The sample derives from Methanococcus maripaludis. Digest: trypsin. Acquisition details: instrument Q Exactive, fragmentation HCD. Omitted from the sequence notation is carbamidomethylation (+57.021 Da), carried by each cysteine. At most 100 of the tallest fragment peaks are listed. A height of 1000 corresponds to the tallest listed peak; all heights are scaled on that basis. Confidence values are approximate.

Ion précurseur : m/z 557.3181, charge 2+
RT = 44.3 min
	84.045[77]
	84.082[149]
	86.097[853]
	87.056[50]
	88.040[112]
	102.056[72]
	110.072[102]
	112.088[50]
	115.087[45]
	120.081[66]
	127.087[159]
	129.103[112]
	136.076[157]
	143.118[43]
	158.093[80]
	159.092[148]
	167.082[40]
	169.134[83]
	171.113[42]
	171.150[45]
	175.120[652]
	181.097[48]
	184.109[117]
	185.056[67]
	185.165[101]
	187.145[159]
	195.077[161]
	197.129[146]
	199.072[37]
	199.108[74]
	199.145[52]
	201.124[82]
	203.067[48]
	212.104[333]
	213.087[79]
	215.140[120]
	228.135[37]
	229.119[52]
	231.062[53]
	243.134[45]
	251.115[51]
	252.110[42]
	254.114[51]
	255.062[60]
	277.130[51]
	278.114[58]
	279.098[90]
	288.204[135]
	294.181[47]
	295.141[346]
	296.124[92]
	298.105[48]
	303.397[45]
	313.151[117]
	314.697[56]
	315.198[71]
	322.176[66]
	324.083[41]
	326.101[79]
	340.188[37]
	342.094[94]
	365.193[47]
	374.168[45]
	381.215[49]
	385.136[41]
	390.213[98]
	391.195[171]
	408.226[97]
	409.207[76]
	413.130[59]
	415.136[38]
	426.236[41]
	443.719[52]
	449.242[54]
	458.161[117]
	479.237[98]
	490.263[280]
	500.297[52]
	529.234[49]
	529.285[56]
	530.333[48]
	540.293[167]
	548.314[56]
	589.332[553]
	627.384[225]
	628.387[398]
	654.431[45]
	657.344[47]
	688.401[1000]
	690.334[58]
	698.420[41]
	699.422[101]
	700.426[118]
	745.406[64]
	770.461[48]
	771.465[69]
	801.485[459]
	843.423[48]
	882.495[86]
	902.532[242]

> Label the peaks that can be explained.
{"y1": 175.12, "y3": 391.20, "y4": 490.26, "y5": 589.33, "y6": 688.40, "y7": 801.49, "y8": 902.53, "y9++": 500.30, "b2": 212.10, "b3": 313.15, "b4": 426.24, "y1-NH3": 158.09, "y3-NH3": 374.17, "b2-NH3": 195.08, "b3-H2O": 295.14, "b3-NH3": 296.12, "b4-H2O": 408.23, "b4-NH3": 409.21, "a1": 87.06, "a2": 184.11, "prec-H2O++": 548.31, "int(PT-CO)": 171.11, "int(VV-CO)": 171.15, "int(PT-H2O)": 181.10, "int(TI-CO)": 187.15, "int(TI-H2O)": 197.13, "int(PT)": 199.11, "int(VV)": 199.15, "int(VT)": 201.12, "int(TI)": 215.14, "Imm-L/I": 86.10, "Imm-D": 88.04, "Imm-R-NH3": 112.09}

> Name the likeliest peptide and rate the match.
NPTIVVVTDR
Estimated confidence: near certain

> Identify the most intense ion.
The peak at m/z 688.401 belongs to y6, i.e. the last 6 residues (VVVTDR), charge 1+.

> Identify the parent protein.
type I site-specific deoxyribonuclease (HNP85_000091, A0A8T4CJI4), residues 320 to 329 (shared; other genes: 4).